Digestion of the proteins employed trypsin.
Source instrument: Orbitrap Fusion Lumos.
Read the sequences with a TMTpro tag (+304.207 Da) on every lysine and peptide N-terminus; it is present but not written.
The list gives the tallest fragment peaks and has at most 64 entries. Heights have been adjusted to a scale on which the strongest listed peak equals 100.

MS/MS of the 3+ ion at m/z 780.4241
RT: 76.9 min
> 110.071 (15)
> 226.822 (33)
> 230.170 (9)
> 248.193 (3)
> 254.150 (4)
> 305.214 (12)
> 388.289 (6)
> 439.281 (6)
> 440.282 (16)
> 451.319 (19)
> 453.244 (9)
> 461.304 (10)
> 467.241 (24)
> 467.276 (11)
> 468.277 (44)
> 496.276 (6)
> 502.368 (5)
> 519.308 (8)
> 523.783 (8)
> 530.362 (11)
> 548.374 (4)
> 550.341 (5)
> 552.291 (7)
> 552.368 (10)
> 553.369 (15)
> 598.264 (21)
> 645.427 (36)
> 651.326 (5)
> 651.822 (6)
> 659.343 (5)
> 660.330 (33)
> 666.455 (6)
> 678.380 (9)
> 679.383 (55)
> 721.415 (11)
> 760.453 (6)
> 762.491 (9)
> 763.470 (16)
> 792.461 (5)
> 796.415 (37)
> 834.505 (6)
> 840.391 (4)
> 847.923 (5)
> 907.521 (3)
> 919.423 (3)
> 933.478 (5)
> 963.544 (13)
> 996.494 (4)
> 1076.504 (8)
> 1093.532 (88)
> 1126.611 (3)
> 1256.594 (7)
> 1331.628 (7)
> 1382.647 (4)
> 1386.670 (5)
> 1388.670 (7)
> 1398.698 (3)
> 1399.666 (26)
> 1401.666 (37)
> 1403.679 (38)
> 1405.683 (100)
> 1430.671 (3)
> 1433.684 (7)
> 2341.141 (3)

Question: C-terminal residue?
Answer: Proline, i.e. P.

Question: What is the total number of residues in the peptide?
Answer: 15 residues long.

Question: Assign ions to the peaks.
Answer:
796.415 b4
645.427 y3
660.330 b9(2+)
467.241 b5(2+)
110.071 imm H
305.214 cleaved tag
530.362 y2-H2O
519.308 b2
523.783 b6(2+)
552.291 b7(2+)
651.822 b9-NH3(2+)
760.453 y4
847.923 b12(2+)
651.326 b9-H2O(2+)
933.478 b5
792.461 int. FDPK
548.374 y2
907.521 y5

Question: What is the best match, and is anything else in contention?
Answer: VDYNHLGTDIFDPKP, 99%

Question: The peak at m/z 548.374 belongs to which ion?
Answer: It is y2 at m/z 548.374: the last 2 residues (KP), charge 1+.

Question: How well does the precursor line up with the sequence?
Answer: With a calculated m/z of 780.4224, the error comes to +2.1 ppm.